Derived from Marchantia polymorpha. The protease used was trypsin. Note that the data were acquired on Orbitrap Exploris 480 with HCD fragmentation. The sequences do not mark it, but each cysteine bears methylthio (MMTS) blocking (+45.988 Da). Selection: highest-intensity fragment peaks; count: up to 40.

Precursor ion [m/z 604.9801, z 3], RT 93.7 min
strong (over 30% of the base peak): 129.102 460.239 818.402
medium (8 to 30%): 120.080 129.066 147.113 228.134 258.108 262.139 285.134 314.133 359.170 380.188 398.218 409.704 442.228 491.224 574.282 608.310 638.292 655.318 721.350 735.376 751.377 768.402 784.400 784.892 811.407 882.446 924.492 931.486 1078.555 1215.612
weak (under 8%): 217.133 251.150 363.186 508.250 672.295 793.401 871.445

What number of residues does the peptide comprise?
Length: 16 residues.

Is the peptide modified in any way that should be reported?
Nope.

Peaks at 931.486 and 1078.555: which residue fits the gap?
Observed difference: 147.069. Matching residue: phenylalanine (F). Residue mass: 147.068.

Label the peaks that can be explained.
147.113 is y1 | 262.139 is y2 | 363.186 is y3 | 460.239 is y4 | 574.282 is y5 | 721.350 is y6 | 818.402 is y7 | 409.704 is y7^2+ | 931.486 is y8 | 1078.555 is y9 | 1215.612 is y10 | 608.310 is y10^2+ | 793.401 is y13^2+ | 871.445 is y15^2+ | 129.066 is b2 | 228.134 is b3 | 735.376 is b7 | 882.446 is b8 | 129.102 is y1-18 | 442.228 is y4-18 | 784.400 is y13-18^2+ | 784.892 is y13-17^2+ | 251.150 is int(IH) | 258.108 is int(QE) | 285.134 is int(HF) | 314.133 is int(PTD) | 359.170 is int(PFN) | 398.218 is int(IHF) | 508.250 is int(QEIH) | 672.295 is int(PFNPTD) | 120.080 is Imm-F

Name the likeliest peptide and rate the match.
AGVQEIHFLPFNPTDK
Confidence: 0.99

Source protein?
Plasma membrane ATPase (AXG93_1731s1010, A0A176VW81), residues 560 to 575 (not unique: other genes encoding it, 2).